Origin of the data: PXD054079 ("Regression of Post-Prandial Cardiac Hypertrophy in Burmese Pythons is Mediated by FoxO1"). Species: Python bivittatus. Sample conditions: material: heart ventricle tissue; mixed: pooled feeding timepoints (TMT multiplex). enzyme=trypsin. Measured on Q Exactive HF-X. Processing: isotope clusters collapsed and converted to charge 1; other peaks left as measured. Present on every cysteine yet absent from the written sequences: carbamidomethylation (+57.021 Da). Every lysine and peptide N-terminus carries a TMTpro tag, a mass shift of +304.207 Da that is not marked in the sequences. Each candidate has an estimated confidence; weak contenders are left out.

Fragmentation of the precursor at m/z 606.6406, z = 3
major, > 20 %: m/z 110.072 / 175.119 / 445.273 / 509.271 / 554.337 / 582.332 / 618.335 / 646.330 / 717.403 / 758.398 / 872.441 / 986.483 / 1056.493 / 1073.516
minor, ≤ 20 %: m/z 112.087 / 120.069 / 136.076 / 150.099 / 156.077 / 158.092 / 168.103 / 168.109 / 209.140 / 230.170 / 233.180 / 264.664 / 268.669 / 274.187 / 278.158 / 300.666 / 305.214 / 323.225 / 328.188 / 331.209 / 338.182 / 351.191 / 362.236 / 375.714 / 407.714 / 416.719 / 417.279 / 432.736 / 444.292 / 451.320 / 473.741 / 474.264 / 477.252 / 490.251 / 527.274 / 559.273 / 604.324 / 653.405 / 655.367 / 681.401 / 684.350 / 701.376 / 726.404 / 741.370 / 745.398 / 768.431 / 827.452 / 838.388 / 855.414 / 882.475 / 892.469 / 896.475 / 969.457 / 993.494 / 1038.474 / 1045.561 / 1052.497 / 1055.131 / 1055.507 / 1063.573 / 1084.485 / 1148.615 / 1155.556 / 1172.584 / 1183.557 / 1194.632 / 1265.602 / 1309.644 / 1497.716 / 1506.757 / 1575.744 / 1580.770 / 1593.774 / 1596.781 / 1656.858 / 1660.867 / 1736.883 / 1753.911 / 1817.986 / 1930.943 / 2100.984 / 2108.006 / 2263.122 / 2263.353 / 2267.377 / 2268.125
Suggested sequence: GM[+15.9949]HVSNNGPCLGVR
How sure: confident
Alternatives: -
PTMs: oxidation on M2 | Chemical formula: C68[13C]7H125N23[15N]2O23S2 | Theoretical neutral mass: 1816.8997 Da | Error: +0.1 ppm | Cleavages seen: 13 of 13 | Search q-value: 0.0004 | Source protein: Long-chain-fatty-acid--CoA ligase (ACSL1, A0A9F2QTX3) | Position in protein: 99-112 | Protein's organism: Python bivittatus
Peaks accounted for:
ion	m/z
imm H	110.07
imm R-NH3	112.09
y1-NH3	158.09
y1	175.12
y2	274.19
whole tag	305.21
y3	331.21
y6^2	351.19
b1	362.24
b5-H2O^2	407.71
b5^2	416.72
y4	444.29
b2-CH4SO	445.27
b6^2	473.74
b2	509.27
b8^2	559.27
b3-CH4SO	582.33
y5	604.32
a3	618.34
b3	646.33
b4-CH4SO	681.40
y6-NH3	684.35
y6	701.38
a4	717.40
y7-NH3	741.37
b4	745.40
y7	758.40
b5-CH4SO	768.43
y8-NH3	855.41
y8	872.44
b6-CH4SO	882.48
y9-NH3	969.46
y9	986.48
y10-H2O	1055.51
y10-NH3	1056.49
y10	1073.52
y11-NH3	1155.56
y11	1172.58
y12	1309.64